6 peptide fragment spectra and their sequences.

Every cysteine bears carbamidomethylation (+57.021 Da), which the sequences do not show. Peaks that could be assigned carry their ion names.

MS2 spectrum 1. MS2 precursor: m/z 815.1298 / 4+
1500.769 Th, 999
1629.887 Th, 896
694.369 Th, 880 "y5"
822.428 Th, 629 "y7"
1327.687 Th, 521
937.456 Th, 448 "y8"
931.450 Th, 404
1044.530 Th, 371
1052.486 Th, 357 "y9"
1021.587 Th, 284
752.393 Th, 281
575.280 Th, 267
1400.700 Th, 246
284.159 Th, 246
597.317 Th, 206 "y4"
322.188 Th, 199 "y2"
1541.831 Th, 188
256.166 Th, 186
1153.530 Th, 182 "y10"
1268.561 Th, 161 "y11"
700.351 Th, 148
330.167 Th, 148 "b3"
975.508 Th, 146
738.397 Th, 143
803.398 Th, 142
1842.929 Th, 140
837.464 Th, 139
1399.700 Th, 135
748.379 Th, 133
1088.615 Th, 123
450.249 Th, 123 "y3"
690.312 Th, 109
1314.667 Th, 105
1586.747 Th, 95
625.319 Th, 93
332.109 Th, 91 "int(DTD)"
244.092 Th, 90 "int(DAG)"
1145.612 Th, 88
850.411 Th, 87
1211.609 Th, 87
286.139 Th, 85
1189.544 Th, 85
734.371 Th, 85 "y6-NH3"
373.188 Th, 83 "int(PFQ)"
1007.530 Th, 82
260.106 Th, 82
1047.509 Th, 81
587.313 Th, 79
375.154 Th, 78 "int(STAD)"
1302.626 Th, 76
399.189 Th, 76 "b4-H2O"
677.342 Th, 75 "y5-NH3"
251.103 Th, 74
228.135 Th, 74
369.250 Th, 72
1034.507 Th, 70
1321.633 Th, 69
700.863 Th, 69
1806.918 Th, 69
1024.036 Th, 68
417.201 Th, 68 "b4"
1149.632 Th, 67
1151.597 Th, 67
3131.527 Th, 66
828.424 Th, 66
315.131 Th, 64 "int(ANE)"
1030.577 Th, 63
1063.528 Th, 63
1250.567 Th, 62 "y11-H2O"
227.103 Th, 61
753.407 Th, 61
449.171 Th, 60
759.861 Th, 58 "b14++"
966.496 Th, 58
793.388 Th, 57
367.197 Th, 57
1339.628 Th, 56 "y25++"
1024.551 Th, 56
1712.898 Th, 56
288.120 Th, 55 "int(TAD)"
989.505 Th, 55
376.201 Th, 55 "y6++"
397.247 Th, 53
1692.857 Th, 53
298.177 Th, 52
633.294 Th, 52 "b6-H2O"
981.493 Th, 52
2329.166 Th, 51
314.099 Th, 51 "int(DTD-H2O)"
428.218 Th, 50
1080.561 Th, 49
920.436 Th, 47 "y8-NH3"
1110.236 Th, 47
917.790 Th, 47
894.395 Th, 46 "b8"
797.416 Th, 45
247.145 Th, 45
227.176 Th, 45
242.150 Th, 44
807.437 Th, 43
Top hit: TDISYANEPGAHYVLVSTADTDDAGPFQFR
Reliability: firm, 99%
Next best: n/a
Mods: none
Calculated mass: 3256.4949 Da
Error: -1.5 ppm
Protein's organism: Streptomyces rimosus

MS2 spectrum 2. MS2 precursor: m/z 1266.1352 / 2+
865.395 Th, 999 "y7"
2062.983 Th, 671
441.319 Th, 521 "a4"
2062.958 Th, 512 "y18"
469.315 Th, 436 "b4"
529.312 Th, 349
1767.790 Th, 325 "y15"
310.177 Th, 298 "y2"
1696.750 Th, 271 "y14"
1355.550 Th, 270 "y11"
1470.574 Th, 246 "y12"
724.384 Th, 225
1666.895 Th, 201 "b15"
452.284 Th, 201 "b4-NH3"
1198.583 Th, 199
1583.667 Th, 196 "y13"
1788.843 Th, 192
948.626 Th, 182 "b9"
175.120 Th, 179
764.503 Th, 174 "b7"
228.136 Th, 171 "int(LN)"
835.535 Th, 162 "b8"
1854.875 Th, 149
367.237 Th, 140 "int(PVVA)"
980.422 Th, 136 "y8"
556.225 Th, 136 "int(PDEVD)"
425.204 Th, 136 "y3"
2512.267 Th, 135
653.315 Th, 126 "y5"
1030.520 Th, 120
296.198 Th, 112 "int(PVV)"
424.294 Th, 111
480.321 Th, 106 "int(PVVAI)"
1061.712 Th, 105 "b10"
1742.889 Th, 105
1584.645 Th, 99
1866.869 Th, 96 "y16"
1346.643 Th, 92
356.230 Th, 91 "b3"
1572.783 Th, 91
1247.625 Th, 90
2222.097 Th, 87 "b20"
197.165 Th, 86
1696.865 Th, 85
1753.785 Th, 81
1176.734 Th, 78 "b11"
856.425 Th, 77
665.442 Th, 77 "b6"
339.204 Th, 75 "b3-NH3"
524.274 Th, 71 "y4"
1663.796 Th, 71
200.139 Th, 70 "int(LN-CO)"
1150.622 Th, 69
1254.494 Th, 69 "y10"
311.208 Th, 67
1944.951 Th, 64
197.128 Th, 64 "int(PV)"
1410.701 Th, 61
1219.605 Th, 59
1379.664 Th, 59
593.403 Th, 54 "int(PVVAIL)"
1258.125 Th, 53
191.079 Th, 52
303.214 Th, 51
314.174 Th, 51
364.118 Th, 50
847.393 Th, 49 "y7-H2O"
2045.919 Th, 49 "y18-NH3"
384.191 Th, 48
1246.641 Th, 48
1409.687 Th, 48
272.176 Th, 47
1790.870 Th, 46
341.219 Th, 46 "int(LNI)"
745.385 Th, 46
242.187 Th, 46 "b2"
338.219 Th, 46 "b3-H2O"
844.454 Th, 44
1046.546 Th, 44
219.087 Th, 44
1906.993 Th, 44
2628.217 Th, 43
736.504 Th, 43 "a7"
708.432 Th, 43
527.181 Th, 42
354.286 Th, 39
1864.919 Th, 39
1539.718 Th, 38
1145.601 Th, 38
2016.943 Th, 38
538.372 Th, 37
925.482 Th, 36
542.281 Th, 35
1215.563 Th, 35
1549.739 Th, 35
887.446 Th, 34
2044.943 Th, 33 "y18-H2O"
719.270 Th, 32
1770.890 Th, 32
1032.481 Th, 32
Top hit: KLNIPVVAILDTNCDPDEVDYK
Reliability: firm, 99%
Next best: n/a
Mods: only the fixed ones
Calculated mass: 2530.2625 Da
Error: -2.6 ppm
Protein's organism: Streptomyces rimosus

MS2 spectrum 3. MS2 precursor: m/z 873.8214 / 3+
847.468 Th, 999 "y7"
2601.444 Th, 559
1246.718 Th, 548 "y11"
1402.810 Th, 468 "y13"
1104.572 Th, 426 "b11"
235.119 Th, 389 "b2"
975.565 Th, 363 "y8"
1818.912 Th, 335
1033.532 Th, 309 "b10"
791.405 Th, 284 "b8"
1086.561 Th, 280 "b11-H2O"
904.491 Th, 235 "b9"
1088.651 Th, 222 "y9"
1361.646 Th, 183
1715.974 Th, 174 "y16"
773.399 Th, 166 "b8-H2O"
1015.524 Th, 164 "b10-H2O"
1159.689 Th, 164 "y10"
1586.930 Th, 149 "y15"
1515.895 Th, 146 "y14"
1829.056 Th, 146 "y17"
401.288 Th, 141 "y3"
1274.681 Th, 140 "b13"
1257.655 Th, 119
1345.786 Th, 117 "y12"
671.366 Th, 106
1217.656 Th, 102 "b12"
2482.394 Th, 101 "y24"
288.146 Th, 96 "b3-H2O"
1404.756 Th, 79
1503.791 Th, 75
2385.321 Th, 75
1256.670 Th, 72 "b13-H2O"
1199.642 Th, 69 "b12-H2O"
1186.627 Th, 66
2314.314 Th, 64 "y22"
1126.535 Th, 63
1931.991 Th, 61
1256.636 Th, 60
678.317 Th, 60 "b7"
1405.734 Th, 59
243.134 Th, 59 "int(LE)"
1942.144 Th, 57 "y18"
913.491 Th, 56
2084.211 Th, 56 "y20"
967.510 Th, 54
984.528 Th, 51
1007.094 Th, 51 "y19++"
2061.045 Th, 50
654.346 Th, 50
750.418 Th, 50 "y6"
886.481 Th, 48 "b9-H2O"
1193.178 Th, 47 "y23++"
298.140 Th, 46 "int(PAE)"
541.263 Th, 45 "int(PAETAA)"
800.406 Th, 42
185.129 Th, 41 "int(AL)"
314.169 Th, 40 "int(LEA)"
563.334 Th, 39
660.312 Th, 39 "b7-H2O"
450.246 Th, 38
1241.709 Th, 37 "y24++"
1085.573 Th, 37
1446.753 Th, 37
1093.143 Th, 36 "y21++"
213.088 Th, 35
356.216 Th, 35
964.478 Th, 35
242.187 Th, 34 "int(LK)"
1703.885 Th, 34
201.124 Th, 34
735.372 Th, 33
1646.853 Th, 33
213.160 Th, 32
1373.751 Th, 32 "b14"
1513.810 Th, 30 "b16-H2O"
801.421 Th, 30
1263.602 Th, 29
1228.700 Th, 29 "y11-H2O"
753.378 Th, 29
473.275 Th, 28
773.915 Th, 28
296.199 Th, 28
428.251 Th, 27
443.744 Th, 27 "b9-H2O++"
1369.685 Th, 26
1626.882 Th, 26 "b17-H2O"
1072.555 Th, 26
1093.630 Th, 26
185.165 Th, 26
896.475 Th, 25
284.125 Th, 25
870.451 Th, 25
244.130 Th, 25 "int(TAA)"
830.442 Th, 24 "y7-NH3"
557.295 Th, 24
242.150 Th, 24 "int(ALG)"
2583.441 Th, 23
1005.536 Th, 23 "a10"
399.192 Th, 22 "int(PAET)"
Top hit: HPAETAALLEALGVSALKPYADILR
Reliability: firm, 99%
Next best: n/a
Mods: none
Calculated mass: 2618.4432 Da
Error: -0.3 ppm
Protein's organism: Streptomyces rimosus

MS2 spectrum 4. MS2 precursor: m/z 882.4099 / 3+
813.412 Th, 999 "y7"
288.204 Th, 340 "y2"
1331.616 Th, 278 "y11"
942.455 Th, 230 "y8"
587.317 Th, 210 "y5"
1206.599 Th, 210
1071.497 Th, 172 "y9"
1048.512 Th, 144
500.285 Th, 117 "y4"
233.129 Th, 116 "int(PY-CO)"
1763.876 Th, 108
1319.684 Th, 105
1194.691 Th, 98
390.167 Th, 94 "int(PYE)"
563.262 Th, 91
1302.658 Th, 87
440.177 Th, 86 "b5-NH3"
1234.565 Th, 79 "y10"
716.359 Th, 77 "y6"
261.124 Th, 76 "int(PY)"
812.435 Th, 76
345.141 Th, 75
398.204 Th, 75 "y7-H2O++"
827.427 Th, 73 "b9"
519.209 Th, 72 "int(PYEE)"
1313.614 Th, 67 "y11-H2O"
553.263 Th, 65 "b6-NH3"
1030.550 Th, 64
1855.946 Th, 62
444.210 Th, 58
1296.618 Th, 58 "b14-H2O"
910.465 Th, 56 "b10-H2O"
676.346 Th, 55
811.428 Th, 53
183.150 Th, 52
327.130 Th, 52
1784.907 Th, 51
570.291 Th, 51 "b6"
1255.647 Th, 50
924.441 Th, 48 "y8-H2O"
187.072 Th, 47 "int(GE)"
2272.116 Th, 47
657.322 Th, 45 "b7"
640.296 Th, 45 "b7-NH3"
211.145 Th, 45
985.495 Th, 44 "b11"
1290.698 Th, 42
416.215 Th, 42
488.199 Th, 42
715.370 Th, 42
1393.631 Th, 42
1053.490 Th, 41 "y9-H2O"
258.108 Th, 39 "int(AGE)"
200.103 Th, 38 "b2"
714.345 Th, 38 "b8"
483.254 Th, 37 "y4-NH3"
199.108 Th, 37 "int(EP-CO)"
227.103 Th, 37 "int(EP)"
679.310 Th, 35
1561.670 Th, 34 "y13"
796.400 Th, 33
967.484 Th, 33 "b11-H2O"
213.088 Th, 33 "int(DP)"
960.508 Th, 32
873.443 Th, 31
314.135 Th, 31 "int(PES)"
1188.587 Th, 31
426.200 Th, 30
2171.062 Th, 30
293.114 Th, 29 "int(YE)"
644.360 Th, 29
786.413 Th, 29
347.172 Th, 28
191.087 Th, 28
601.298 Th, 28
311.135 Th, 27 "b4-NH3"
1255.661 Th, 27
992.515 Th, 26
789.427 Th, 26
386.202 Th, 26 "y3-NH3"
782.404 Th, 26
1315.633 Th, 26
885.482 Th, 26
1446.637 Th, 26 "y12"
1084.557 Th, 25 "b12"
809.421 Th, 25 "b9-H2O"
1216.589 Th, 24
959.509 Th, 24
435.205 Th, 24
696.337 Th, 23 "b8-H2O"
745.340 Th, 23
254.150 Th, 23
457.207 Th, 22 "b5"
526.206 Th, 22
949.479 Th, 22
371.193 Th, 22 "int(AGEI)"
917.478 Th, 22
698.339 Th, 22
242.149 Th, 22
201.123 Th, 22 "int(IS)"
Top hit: QAAGEISGLTGVDDPYEEPESPDLR
Reliability: firm, 99%
Next best: n/a
Mods: none
Calculated mass: 2644.2140 Da
Error: -2.3 ppm
Protein's organism: Streptomyces rimosus

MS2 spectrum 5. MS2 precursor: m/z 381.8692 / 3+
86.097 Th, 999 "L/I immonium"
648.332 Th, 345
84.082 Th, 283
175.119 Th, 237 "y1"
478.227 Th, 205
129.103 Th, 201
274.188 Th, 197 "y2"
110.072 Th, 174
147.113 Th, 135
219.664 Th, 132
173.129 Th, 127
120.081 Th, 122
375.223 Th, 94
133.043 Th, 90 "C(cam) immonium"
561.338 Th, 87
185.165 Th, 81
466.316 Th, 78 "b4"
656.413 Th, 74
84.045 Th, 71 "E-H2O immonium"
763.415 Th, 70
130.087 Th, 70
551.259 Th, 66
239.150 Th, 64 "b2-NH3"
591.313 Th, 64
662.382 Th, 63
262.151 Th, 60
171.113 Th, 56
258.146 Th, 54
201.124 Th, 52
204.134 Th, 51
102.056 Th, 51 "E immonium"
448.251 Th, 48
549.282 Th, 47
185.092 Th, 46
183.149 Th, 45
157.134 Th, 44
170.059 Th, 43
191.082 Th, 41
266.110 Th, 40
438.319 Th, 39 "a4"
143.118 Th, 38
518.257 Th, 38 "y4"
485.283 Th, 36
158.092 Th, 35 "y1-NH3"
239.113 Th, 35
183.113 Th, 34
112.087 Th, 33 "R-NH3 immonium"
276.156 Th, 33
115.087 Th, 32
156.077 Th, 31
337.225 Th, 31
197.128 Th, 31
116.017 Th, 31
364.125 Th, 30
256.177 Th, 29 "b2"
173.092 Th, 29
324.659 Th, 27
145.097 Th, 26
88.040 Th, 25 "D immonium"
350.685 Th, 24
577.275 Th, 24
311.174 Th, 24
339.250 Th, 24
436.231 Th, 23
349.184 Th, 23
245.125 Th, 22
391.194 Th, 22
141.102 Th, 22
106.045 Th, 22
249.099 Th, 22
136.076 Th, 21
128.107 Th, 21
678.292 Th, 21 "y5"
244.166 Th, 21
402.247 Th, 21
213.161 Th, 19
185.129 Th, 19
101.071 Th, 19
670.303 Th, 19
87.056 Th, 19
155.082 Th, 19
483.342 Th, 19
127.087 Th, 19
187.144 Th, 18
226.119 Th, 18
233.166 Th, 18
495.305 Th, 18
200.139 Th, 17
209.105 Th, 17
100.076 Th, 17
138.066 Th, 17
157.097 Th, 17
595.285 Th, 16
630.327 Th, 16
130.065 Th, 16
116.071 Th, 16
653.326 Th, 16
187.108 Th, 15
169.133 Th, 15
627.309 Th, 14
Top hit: VRPICEDVR
Reliability: firm, 99%
Next best: n/a
Mods: only the fixed ones
Calculated mass: 1142.5866 Da
Error: -0.7 ppm
Protein's organism: Streptomyces rimosus

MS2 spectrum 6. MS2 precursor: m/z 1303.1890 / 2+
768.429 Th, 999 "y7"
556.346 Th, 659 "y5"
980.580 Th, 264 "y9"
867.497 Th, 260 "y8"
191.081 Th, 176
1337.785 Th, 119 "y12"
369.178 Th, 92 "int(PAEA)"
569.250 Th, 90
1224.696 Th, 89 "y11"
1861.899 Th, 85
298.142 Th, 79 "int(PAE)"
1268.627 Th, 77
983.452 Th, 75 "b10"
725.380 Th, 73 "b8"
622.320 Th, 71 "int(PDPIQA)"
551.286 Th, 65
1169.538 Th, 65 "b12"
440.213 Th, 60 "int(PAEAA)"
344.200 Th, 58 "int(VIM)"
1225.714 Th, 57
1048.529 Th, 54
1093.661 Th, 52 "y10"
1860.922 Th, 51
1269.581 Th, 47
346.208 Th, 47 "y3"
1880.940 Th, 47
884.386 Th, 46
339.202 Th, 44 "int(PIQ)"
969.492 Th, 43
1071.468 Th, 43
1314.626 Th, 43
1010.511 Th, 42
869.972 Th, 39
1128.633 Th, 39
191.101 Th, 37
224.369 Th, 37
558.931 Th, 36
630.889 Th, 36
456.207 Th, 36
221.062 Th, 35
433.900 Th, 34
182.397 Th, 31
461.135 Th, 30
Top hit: VVSPAEAAEEADVIMILVPDPIQAK
Reliability: good, 90%
Next best: n/a
Mods: none
Calculated mass: 2604.3721 Da
Error: -3.3 ppm
Protein's organism: Streptomyces rimosus

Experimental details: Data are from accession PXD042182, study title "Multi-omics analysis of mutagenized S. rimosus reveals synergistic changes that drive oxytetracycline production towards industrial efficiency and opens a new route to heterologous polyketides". Sample from Streptomyces rimosus subsp. rimosus. The protease used was trypsin. Spectra from Q Exactive HF. The peak lists were processed by MaxQuant, which moves fragments of known charge to their 1+ m/z.